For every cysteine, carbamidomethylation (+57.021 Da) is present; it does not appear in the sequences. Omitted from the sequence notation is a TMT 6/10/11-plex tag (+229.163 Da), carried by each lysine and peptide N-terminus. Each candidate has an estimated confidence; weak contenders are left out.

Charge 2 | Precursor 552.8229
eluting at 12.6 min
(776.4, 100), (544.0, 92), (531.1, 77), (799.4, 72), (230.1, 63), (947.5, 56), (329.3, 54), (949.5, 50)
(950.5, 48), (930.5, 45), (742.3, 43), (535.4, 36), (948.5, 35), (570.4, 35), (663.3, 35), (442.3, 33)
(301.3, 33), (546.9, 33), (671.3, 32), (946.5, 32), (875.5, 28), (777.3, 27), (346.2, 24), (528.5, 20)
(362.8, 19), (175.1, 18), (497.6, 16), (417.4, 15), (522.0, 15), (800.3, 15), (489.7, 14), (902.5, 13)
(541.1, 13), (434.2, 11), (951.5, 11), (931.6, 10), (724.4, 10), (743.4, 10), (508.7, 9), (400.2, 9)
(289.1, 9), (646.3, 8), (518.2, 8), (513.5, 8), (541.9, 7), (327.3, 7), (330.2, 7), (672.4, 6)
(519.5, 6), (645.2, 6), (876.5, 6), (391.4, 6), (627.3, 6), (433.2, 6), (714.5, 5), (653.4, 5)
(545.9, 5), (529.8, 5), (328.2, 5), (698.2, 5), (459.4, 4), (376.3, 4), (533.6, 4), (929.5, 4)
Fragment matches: y1 at 175.1 | y2-17 at 289.1 | a1 at 301.3 | b1 at 329.3 | y3-17 at 346.2 | y4 at 434.2 | b2 at 442.3 | y5-17 at 518.2 | y5 at 535.4 | precursor-18^2+ at 544.0 | b3 at 570.4 | y6-18 at 645.2 | y6-17 at 646.3 | b4-18 at 653.4 | y6 at 663.3 | b4 at 671.3 | b4 isotope at 672.4 | a5 at 714.5 | b5-18 at 724.4 | b5 at 742.3 | b5 isotope at 743.4 | y7 at 776.4 | y7 isotope at 777.3 | b6 at 799.4 | b6 isotope at 800.3 | a7 at 902.5 | b7 at 930.5 | b7 isotope at 931.6
Candidate peptides:
  VLQTAGMR: 0.99
Modified residues: only the fixed ones
Chemical formula: C44[13C]4H86N13[15N]O13S
Theoretical neutral mass: 1103.6324 Da
Precursor error: -1.0 ppm
Bond coverage: 7 of 7
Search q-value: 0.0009
Protein: FERM, ARHGEF and pleckstrin domain-containing protein 2 (FARP2, O94887)
Position in protein: 10-17
Protein's organism: Homo sapiens
Order not shown by the fragments: none

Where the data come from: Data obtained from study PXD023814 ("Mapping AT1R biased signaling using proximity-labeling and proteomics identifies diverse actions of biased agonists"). Origin (species): Homo sapiens. Proteolytic enzyme: trypsin. Fragmentation = CID. Fragment masses are of low resolution, good to about 0.5 m/z.